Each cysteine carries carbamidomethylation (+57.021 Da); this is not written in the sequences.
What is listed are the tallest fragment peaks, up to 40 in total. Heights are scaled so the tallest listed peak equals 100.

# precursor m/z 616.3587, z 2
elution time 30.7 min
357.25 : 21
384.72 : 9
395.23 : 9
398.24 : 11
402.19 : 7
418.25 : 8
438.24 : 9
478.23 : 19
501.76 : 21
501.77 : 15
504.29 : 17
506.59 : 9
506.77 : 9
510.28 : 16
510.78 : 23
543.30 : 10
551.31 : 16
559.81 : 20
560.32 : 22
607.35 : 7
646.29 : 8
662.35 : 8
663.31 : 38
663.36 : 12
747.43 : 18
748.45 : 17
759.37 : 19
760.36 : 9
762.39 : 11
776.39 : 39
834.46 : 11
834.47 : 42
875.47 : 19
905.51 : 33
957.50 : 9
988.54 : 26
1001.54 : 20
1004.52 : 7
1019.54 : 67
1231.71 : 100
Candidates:
1. IVNASFKDLPK (confidence 0.99)
PTMs: none
Elemental formula: C57H94N14O16
Monoisotopic mass: 1230.6972 Da
Intensity explained: 49%
Backbone bonds with an ion: 8 of 10
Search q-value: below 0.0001
Protein: Leucine-rich repeat domain-containing protein (D1632_07175, A0A3M7LBI9)
Ion assignments: y3 = 357.25, b4 = 398.24, b8^2+ = 438.24, int SFKD = 478.23, y9-NH3^2+ = 501.77, y9^2+ = 510.28, b10^2+ = 543.30, y10-NH3^2+ = 551.31, y10^2+ = 559.81, y10^2+ isotope = 560.32, precursor-H2O^2+ = 607.35, y6 = 747.43, y7 = 834.47, b8 = 875.47, y8 = 905.51, b9 = 988.54, y9-H2O = 1001.54, y9 = 1019.54

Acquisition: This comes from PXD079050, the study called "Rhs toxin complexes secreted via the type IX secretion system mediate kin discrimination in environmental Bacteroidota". Derived from Chryseobacterium nematophagum. Conditions of this sample: material: culture supernatant (secreted proteins); genotype: wild type; time: overnight culture; extract: TCA precipitation. Protein cleavage by trypsin. Acquisition was done on timsTOF HT.